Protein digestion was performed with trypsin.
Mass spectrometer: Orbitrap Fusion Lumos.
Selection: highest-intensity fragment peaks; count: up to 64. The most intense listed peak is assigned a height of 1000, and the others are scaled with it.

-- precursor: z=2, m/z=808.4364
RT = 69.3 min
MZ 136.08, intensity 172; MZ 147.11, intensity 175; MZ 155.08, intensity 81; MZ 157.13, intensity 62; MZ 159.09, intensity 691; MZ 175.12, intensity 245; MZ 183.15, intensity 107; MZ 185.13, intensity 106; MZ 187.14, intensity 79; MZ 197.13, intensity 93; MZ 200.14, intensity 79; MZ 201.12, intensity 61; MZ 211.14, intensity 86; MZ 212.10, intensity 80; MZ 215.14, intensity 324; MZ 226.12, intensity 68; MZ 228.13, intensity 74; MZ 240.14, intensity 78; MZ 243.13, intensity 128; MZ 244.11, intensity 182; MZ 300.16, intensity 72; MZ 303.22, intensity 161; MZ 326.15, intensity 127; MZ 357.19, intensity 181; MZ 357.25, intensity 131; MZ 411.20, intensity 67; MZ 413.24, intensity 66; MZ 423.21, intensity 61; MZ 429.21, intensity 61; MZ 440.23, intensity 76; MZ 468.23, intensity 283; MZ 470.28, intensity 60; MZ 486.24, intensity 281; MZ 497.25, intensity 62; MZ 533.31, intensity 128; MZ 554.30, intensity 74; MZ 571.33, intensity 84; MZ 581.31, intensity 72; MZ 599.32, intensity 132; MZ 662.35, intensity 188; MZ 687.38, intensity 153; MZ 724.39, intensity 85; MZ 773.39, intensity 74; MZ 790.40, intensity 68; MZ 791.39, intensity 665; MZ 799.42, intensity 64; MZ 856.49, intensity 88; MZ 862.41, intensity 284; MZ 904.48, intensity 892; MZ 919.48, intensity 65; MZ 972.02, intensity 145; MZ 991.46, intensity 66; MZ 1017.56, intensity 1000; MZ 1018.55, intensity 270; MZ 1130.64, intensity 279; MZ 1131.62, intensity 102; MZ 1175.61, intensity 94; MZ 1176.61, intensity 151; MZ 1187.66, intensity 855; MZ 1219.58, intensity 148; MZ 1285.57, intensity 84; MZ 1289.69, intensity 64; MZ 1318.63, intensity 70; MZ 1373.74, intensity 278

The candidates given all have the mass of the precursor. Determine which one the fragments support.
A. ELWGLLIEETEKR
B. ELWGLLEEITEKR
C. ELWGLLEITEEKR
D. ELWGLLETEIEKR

A
Ion types: b and y; matched: 15 for A, 13 for B, 13 for C and 12 for D.

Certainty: probable
Matched peaks: {"159.09": "W immonium", "175.12": "y1", "215.14": "a2", "243.13": "b2", "244.11": "int. WG", "303.22": "y2", "357.19": "int. LWG", "411.20": "b3-18", "429.21": "b3", "468.23": "b4-18", "470.28": "int. LWGL", "486.24": "b4", "533.31": "y4", "571.33": "a5", "581.31": "b5-18", "599.32": "b5", "662.35": "y5", "687.38": "y11^2", "773.39": "y6-18", "791.39": "y6", "904.48": "y7", "1017.56": "y8", "1130.64": "y9", "1187.66": "y10", "1373.74": "y11"}